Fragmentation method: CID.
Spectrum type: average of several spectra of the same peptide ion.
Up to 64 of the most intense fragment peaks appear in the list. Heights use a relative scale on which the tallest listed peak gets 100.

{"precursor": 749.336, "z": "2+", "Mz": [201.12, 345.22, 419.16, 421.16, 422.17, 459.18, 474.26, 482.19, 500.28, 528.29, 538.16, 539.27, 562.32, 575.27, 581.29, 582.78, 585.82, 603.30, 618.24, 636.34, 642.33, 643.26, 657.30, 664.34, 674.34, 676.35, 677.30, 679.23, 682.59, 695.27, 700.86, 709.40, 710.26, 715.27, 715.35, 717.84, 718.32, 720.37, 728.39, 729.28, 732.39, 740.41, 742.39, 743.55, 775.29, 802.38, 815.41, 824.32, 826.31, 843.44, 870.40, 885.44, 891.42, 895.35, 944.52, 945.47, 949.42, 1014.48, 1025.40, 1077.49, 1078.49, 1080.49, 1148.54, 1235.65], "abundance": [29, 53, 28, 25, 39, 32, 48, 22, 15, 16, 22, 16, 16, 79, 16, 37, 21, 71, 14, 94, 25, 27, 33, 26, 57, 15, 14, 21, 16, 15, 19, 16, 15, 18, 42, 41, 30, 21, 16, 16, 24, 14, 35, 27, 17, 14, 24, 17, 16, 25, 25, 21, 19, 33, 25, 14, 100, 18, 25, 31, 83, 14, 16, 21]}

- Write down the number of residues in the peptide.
  Peptide length = 13 residues.

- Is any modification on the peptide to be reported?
  Yes, specifically oxidation on M6.

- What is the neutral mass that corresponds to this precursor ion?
  It is 1496.657 Da, since (m/z − 1.00728) × 2 gives that value.

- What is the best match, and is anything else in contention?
  YGEAQM[+15.9949]QAEEGLR (confident, 99%)

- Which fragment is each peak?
  y3 = 345.22, y4 = 474.26, y5 = 603.30, y6 = 674.34, y7 = 802.38, y8 = 949.42, y9 = 1077.49, y10 = 1148.54, b4 = 421.16, b7 = 824.32, b8 = 895.35, y6-NH3 = 657.30, y8-CH4SO = 885.44, b6-NH3 = 679.23

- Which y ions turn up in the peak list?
  y3, y4, y5, y6, y7, y8, y9 and y10.

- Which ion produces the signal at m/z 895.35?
  Ion b8 is the peak at m/z 895.35: the first 8 residues (YGEAQMQA), charge 1+.